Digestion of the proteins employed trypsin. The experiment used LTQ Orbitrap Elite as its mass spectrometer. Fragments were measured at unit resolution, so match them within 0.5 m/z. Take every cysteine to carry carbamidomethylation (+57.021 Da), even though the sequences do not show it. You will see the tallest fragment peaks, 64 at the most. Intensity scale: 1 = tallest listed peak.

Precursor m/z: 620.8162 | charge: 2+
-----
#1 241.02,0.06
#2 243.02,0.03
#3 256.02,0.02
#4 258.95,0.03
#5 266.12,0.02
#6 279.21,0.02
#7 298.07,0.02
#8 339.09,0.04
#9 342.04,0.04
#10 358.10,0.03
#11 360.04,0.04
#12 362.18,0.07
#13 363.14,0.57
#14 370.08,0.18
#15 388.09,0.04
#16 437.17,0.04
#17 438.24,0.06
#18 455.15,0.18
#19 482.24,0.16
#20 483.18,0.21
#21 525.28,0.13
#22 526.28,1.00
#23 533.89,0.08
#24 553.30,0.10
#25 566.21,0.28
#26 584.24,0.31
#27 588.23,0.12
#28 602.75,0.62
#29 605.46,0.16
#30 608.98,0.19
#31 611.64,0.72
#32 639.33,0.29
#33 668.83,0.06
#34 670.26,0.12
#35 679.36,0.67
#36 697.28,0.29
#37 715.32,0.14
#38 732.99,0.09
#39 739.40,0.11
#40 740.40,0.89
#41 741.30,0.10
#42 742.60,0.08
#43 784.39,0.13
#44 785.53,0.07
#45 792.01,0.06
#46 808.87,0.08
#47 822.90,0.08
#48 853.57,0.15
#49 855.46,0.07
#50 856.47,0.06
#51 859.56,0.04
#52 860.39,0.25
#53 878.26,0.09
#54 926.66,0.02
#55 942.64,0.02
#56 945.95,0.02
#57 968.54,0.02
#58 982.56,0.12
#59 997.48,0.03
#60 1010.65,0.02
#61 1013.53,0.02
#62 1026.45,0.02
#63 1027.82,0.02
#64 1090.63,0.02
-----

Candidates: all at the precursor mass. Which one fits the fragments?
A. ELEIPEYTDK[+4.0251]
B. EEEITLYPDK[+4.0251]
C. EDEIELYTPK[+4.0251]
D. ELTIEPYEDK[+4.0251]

Option B, EEEITLYPDK[+4.0251].

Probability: 0.99
Peak annotations: {"526.28": "y4", "740.40": "y6", "611.64": "prec-18^2+", "363.14": "y3", "584.24": "b5-18", "639.33": "y5", "697.28": "b6-18", "860.39": "b7-18", "483.18": "b4-18", "370.08": "b3-18", "853.57": "y7", "715.32": "b6", "982.56": "y8", "741.30": "y6 13C", "878.26": "b7", "241.02": "b2-18", "360.04": "a3", "388.09": "b3", "258.95": "b2", "1090.63": "b9", "266.12": "y2"}